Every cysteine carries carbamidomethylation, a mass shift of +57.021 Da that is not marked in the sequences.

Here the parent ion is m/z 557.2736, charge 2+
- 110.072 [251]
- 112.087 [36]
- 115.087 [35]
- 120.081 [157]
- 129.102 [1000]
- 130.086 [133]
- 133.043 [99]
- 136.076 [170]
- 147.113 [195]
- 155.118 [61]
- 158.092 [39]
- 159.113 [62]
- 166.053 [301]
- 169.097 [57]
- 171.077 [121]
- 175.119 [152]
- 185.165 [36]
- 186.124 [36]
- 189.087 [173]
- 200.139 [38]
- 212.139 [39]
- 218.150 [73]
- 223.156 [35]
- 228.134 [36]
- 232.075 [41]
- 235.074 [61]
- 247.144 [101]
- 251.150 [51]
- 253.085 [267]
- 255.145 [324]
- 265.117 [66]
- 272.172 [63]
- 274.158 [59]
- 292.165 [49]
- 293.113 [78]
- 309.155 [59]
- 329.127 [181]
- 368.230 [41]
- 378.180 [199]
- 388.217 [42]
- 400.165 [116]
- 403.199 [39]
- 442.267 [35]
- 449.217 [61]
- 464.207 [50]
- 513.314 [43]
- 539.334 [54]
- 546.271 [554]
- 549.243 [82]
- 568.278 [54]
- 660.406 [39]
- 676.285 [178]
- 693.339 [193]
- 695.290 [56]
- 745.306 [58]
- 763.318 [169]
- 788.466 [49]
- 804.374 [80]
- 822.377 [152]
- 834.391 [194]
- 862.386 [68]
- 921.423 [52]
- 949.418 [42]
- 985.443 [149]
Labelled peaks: y1 147.113, y2 218.150, y3 378.180, y4 449.217, y5 546.271, y6 693.339, y7 822.377, y8 985.443, b2 292.165, b4 568.278, y1-H2O 129.102, y1-NH3 130.086, y2-H2O 200.139, y7-H2O 804.374, b2-H2O 274.158, b3-H2O 403.199, b8-H2O 949.418, PAC internal 329.127, PACA internal 400.165, Imm-F 120.081, Imm-C(cam) 133.043, Imm-Y 136.076
Top hit: KYEFPACAK
Reliability: 0.99
Modified residues: only the fixed ones
Molecular formula: C51H76N12O14S
Error: +0.2 ppm
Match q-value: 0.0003
Source protein: Integrator complex subunit 15 (LOC118272661, A0A2H1WQS4)
Protein positions: 12-20

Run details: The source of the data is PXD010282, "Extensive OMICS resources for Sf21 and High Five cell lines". Species in the dataset: Spodoptera frugiperda and Trichoplusia ni. The peptides come from proteins digested with trypsin. The peak lists were processed by MaxQuant, which moves fragments of known charge to their 1+ m/z.